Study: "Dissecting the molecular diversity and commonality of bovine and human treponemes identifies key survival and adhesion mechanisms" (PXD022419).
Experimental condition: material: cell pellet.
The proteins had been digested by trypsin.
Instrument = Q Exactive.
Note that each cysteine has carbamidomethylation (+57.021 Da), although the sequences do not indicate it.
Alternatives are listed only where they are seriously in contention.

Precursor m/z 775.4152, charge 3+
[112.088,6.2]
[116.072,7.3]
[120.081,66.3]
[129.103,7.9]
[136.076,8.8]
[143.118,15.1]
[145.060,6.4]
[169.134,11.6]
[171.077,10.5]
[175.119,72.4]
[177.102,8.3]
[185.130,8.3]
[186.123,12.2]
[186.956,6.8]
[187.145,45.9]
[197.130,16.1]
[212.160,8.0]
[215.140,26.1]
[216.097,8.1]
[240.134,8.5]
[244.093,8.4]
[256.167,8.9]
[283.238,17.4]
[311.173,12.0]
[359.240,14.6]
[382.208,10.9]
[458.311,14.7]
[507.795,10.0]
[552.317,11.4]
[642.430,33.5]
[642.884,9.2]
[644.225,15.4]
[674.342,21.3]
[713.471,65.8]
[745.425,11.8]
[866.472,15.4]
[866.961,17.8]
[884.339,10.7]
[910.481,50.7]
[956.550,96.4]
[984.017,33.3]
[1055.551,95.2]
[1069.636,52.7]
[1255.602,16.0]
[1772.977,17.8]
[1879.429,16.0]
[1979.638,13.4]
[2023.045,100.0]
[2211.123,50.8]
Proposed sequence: ITSGFSGADLANVINEAALLAVR + a sodium ion in place of a proton (+21.982 Da) (site open)
Match confidence: 40%
Neutral mass: 2323.224 Da
Assigned peaks:
[112.088,6.2] (imm. R-NH3)
[116.072,7.3] (none)
[120.081,66.3] (imm. F)
[129.103,7.9] (none)
[136.076,8.8] (none)
[143.118,15.1] (none)
[145.060,6.4] (int(SG))
[169.134,11.6] (none)
[171.077,10.5] (none)
[175.119,72.4] (y1)
[177.102,8.3] (none)
[185.130,8.3] (int(LA))
[186.123,12.2] (none)
[186.956,6.8] (none)
[187.145,45.9] (a2)
[197.130,16.1] (b2-H2O)
[212.160,8.0] (none)
[215.140,26.1] (b2)
[216.097,8.1] (int(SGA))
[240.134,8.5] (none)
[244.093,8.4] (int(NE))
[256.167,8.9] (int(AAL))
[283.238,17.4] (none)
[311.173,12.0] (none)
[359.240,14.6] (none)
[382.208,10.9] (none)
[458.311,14.7] (y4)
[507.795,10.0] (none)
[552.317,11.4] (none)
[642.430,33.5] (y6)
[642.884,9.2] (none)
[644.225,15.4] (none)
[674.342,21.3] (none)
[713.471,65.8] (y7)
[745.425,11.8] (none)
[866.472,15.4] (y17++)
[866.961,17.8] (none)
[884.339,10.7] (none)
[910.481,50.7] (none)
[956.550,96.4] (y9)
[984.017,33.3] (none)
[1055.551,95.2] (y21++)
[1069.636,52.7] (y10)
[1255.602,16.0] (b13)
[1772.977,17.8] (none)
[1879.429,16.0] (none)
[1979.638,13.4] (none)
[2023.045,100.0] (y20)
[2211.123,50.8] (y22)